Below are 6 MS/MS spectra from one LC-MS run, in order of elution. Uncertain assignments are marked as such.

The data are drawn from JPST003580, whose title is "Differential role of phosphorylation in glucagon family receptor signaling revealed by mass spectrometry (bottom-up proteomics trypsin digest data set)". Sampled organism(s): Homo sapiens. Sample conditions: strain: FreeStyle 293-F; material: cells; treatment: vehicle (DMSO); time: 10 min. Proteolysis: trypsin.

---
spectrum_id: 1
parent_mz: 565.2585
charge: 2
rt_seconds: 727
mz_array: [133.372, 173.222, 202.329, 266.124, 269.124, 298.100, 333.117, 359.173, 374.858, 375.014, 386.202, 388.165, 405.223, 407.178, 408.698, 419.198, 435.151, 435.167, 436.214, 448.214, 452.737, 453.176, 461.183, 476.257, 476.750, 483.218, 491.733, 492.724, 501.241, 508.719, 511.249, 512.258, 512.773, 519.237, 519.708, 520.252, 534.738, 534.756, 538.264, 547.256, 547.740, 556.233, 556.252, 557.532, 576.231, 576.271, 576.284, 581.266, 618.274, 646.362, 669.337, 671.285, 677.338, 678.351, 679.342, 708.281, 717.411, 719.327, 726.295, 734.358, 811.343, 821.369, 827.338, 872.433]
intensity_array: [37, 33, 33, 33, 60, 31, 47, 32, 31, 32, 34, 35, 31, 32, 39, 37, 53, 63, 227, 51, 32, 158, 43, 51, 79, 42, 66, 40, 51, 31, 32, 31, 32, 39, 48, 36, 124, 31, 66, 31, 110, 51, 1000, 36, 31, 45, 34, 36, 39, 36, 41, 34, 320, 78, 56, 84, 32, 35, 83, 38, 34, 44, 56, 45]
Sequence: EEH[+57.0215]LC[+57.0215]TQR
Estimated probability: 35%
Lower-ranked matches: something else (65%)
Fragment ions:
b(3)-18 435.167
y(6)^2+ 436.214
b(3) 453.176
y(7)-18^2+ 491.733
parent-18^2+ 556.252
y(5) 677.338
b(5)-18 708.281
b(5) 726.295
b(6) 827.338

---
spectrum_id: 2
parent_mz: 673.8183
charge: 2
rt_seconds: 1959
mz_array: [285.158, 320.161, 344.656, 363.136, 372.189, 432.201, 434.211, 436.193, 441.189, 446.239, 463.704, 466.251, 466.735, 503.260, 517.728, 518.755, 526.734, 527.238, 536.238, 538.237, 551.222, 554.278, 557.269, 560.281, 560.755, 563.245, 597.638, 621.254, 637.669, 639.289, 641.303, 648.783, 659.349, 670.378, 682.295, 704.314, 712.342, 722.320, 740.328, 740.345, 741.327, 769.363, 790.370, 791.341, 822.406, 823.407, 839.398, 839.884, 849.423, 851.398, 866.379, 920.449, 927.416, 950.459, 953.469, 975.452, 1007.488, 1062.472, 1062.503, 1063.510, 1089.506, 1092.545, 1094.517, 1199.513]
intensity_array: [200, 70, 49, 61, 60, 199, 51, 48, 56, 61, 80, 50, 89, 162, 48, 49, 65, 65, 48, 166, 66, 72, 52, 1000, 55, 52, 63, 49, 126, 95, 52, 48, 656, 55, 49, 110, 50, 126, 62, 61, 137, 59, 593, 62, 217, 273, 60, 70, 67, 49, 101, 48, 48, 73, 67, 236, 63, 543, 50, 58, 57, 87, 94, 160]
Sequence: [+57.0215]-NLSGQPNFPC[+57.0215]R
Estimated probability: 30%
Lower-ranked matches: something else (70%)
Fragment ions:
b(2) 285.158
b(3) 372.189
y(3) 432.201
b(5) 557.269
y(6) 790.370
y(8) 975.452
y(9) 1062.472

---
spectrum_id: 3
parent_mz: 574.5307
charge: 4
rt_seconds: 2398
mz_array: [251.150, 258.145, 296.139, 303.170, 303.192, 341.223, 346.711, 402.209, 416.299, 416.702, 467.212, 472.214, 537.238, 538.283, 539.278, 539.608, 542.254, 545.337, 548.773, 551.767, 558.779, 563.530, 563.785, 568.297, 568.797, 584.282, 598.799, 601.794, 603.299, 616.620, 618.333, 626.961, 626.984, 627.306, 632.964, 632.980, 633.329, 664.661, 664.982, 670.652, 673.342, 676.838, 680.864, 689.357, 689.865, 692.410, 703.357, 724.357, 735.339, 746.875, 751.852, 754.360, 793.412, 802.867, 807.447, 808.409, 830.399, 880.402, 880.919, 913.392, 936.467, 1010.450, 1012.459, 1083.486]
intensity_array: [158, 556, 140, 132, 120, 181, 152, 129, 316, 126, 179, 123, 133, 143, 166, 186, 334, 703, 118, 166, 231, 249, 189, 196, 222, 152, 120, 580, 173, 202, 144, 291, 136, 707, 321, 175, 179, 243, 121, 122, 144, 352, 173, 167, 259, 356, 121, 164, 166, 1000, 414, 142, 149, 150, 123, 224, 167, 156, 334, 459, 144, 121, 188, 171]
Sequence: [+57.0215]-DLIHTGVANDHEEDFELRK
Estimated probability: 40%
Lower-ranked matches: DLIH[+57.0215]TGVANDHEEDFELRK (20%); something else (40%)
These differ only in where the modification sits.
Fragment ions (first sequence):
a(2) 258.145
y(5)^2+ 346.711
y(3) 416.299
y(4) 545.337
y(9)^2+ 601.794
y(16)^3+ 632.964
b(17)^3+ 664.982
y(17)^3+ 670.652
y(5) 692.410
y(12)^2+ 751.852
b(7) 793.412
y(6) 807.447
y(15)^2+ 880.402
y(7) 936.467

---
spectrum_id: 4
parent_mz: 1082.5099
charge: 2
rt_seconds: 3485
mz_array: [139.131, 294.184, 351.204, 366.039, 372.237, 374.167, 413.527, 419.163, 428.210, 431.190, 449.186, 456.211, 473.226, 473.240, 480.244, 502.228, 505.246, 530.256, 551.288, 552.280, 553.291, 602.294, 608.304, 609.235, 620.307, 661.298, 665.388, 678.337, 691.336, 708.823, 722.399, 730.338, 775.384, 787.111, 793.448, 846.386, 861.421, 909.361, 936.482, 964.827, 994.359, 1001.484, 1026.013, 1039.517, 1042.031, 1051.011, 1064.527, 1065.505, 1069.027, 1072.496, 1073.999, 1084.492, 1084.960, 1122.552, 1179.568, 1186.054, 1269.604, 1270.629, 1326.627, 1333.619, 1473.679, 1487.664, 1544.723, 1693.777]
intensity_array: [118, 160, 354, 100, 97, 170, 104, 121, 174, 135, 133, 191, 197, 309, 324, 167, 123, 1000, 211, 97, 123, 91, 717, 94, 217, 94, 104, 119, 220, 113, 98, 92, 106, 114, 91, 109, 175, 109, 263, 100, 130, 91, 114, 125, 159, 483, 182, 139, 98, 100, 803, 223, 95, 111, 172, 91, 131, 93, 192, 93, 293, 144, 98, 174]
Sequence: ATSNVFAM[+15.9949]FDQSQIQE[+57.0215]FK
Estimated probability: 70%
Lower-ranked matches: something else (30%)
Fragment ions:
y(2) 294.184
b(4) 374.167
b(5)-17 456.211
b(5) 473.240
y(3) 480.244
b(6)-18 602.294
y(4) 608.304
b(6) 620.307
b(7) 691.336
y(13)^2+ 846.386
y(7) 936.482
y(8) 1064.527
parent-17^2+ 1073.999
y(9) 1179.568
y(10) 1326.627
y(11) 1473.679
y(12) 1544.723

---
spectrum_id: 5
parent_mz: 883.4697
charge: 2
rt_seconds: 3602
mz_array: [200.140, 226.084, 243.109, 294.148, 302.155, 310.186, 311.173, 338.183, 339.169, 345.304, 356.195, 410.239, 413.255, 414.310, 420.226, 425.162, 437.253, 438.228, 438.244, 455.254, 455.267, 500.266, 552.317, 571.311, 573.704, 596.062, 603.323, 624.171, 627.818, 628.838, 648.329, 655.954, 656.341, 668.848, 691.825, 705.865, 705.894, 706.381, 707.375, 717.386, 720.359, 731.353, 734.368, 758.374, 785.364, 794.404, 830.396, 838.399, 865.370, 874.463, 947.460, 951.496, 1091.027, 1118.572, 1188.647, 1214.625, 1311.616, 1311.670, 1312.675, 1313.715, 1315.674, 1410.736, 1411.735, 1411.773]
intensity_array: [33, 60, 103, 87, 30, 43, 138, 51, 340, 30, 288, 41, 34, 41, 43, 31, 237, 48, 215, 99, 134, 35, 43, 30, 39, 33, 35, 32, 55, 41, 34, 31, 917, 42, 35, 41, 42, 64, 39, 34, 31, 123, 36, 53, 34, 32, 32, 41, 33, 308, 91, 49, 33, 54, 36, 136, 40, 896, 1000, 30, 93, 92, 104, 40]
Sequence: [+57.0215]-QGIVPPGLTENELWR
Estimated probability: 40%
Lower-ranked matches: something else (60%)
Fragment ions:
b(2)-17 226.084
b(2) 243.109
b(3)-18 338.183
b(3)-17 339.169
b(3) 356.195
b(4)-18 437.253
b(4)-17 438.228
b(4) 455.267
b(5) 552.317
y(4) 603.323
y(11)^2+ 656.341
y(12)^2+ 705.865
b(7) 706.381
parent-18^2+ 874.463
y(7) 947.460
y(10) 1214.625
y(11) 1311.670
y(11) isotope 1312.675
y(12) 1410.736
y(12) isotope 1411.735

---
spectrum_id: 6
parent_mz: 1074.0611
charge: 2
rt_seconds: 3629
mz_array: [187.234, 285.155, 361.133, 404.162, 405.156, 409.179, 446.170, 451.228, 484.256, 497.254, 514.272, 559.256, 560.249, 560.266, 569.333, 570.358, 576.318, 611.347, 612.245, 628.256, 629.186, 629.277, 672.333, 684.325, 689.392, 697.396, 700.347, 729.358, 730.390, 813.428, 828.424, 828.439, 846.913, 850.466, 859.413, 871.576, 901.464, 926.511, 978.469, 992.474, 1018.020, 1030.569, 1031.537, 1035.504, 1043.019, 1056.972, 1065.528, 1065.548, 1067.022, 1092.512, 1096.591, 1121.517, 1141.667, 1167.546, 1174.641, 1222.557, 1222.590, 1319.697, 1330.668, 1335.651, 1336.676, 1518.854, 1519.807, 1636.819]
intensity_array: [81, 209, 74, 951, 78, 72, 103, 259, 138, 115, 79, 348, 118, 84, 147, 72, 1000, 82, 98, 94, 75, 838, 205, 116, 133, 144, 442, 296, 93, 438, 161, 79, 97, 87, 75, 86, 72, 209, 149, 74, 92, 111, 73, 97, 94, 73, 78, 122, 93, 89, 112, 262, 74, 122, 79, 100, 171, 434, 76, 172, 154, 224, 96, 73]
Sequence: [+57.0215]-LC[+57.0215]DLLGVPRPQLVPQPGAC[+57.0215]
Estimated probability: 40%
Lower-ranked matches: something else (60%)
Fragment ions:
y(4) 404.162
b(3) 446.170
int(PQPGA) 451.228
b(4) 559.256
y(6)-17 612.245
y(6) 629.277
b(5) 672.333
b(6) 729.358
b(7) 828.424
parent-17^2+ 1065.548
y(12) 1319.697
b(13) 1518.854